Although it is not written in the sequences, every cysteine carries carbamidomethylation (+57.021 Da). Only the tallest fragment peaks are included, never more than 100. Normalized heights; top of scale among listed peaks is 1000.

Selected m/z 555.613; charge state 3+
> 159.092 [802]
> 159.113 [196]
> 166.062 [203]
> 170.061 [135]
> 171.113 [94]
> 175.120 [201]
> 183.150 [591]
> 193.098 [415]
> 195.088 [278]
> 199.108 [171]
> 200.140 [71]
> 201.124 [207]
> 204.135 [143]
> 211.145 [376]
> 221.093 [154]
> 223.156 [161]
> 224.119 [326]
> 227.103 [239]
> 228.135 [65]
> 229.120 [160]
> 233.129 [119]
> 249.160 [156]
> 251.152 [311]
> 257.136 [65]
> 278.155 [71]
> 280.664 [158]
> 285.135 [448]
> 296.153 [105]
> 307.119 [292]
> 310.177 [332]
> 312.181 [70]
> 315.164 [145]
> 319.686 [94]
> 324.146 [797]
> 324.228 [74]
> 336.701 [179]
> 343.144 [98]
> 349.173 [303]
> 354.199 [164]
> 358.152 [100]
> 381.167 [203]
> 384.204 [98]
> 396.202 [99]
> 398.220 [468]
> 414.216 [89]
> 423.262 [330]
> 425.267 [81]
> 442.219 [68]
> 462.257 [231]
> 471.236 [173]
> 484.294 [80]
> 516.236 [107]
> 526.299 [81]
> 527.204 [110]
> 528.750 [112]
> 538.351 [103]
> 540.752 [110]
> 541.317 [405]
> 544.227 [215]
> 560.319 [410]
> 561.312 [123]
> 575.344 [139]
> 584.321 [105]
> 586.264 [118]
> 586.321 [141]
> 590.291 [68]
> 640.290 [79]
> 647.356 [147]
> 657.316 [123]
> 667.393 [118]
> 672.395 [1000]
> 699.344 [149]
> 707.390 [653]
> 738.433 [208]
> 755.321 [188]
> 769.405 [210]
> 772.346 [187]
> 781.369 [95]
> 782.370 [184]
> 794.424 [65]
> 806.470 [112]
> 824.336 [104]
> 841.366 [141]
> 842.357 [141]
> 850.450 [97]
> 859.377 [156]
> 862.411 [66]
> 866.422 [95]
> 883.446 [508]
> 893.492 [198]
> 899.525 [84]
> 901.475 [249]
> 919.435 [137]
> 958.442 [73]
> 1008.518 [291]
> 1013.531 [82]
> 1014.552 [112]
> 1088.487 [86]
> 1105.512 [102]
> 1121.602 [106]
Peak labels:
| m/z | ion |
|---|---|
| 310.177 | y2 +YK |
| 423.262 | y3 +L |
| 560.319 | y4 +H |
| 280.664 | y4++ |
| 707.390 | y5 +F |
| 354.199 | y5++ |
| 893.492 | y7 +SV |
| 1008.518 | y8 +D |
| 1121.602 | y9 +I |
| 324.146 | b2 +WH |
| 381.167 | b3 +G |
| 544.227 | b4 +Y |
| 657.316 | b5 +I |
| 772.346 | b6 +D |
| 859.377 | b7 +S |
| 958.442 | b8 +V |
| 1105.512 | b9 +F |
| 841.366 | b7-H2O |
| 296.153 | a2 |
| 516.236 | a4 |
| 358.152 | HGY internal |
| 384.204 | VFH internal |
| 398.220 | FHL internal |
| 414.216 | HLY internal |
| 471.236 | HGYI internal |
| 159.092 | imm. W |
ID: WHGYIDSVFHLYK
Confidence: 0.99
PTMs: none; Molecular formula: C82H109N19O19; Theoretical neutral mass: 1663.8147 Da; Matched intensity: 33%; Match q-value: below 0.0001; Protein: tyrosinase (A0A8R2R5Q3); Protein positions: 405-417; Order not fixed by the main ion series: W1-H2, Y12-K13

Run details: Organism(s): Bombyx mori. Sample details: material: whole animal; time: pupa, day 3 post-pupation; stage: pupa. The enzyme used for digestion was trypsin. Tandem mass spectra were obtained on Orbitrap Exploris 480 by means of HCD fragmentation.